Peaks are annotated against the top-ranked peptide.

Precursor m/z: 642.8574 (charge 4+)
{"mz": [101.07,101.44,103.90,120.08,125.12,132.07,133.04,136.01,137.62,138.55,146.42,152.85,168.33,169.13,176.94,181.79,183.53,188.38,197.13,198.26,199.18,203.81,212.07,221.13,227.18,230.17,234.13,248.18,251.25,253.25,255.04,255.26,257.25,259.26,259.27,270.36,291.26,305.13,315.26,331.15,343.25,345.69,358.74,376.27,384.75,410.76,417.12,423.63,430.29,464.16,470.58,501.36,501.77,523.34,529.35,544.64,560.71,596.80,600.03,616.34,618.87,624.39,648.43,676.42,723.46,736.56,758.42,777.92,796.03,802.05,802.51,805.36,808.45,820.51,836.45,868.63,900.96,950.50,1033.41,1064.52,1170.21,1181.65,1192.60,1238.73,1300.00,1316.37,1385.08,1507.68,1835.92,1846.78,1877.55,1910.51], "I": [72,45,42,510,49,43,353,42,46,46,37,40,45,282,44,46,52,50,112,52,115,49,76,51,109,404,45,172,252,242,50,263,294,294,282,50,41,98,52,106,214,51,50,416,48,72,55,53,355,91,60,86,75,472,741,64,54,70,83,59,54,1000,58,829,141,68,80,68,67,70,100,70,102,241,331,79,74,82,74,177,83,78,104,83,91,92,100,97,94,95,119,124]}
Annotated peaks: [(624.39, "y3"), (676.42, "b4"), (529.35, "b3"), (120.08, "imm F"), (523.34, "y2"), (376.27, "y1"), (230.17, "tag ion"), (430.29, "b2"), (133.04, "imm C(cam)"), (836.45, "b5"), (169.13, "internal PV-CO"), (820.51, "y5"), (343.25, "b1"), (723.46, "y4"), (199.18, "internal LI-CO"), (197.13, "internal PV"), (227.18, "internal LI"), (331.15, "internal LGC[Carbamidomethyl]"), (1192.60, "b8"), (802.51, "y5-H2O"), (501.36, "a3"), (950.50, "b6"), (410.76, "y5 2+"), (101.07, "imm Q"), (315.26, "a1")]
Possible peptides:
- [TMT6plex]-LSVFC[Carbamidomethyl]NNQLILGC[Carbamidomethyl]PVTFK[TMT6plex] [0.99]
Modified residues: a TMT 6/10/11-plex tag on the N-terminus, carbamidomethylation on C5, carbamidomethylation on C13 and a TMT 6/10/11-plex tag on K18
Precursor mass error: -0.2 ppm
Bond coverage: 12 of 17
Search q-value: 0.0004
Protein's organism: Mytilus galloprovincialis
Measured neutral mass: 2567.400 Da

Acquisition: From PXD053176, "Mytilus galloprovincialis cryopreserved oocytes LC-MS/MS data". The sample comes from Mytilus galloprovincialis. Proteins were cut into peptides with trypsin. Which instrument? LTQ Orbitrap Elite.